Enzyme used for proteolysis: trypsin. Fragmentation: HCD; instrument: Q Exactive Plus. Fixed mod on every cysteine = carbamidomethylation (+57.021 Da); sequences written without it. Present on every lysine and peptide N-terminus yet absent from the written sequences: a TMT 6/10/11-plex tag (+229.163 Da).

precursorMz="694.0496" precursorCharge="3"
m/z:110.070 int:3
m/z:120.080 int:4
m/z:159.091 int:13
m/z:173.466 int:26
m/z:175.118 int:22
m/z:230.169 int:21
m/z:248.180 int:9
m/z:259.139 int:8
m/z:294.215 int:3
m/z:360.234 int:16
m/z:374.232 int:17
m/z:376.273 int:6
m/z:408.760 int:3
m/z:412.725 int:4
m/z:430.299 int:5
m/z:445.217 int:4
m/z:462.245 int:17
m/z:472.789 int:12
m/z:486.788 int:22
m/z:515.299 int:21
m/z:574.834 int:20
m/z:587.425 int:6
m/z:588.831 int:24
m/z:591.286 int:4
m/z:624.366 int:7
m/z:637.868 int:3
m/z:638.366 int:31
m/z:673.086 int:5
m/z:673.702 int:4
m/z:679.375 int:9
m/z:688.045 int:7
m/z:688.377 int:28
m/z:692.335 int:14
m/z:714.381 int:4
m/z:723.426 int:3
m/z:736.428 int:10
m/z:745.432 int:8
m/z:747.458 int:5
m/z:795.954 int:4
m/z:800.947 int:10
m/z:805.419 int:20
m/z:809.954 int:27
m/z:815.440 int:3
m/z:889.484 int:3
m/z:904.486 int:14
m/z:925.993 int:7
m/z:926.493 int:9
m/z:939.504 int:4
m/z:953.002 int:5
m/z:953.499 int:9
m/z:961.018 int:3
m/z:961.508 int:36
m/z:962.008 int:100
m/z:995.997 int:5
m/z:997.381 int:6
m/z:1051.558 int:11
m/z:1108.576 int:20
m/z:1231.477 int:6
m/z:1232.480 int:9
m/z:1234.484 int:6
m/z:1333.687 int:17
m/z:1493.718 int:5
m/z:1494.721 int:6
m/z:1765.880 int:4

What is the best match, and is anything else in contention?
KCPQGFVLTEWTR
Reliability: confident, 99%
Other candidates: none

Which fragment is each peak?
b7 2+ at 638.366; precursor-NH3 3+ at 688.377; b10 2+ at 809.954; b6 2+ at 588.831; b4 2+ at 486.788; y1 at 175.118; b5 2+ at 515.299; intact tag at 230.169; y9 at 1108.576; y6 at 805.419; y11 at 1333.687; y3 at 462.245; b2 2+ at 374.232; y5 at 692.335; y7 at 904.486; imm W at 159.091; y8 at 1051.558; b9-H2O 2+ at 736.428; b10-H2O 2+ at 800.947; b9 2+ at 745.432; y2-NH3 at 259.139; precursor-H2O 3+ at 688.045; y12 isotope at 1494.721; b1 at 587.425; y12 at 1493.718; b2 at 747.458; imm F at 120.080; y3-NH3 at 445.217; y4 at 591.286; b1 2+ at 294.215

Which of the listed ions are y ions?
y1, y3, y4, y5, y6, y7, y8, y9, y11 and y12.

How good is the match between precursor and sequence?
The calculated value is m/z 694.0520, and the resulting error is -3.4 ppm.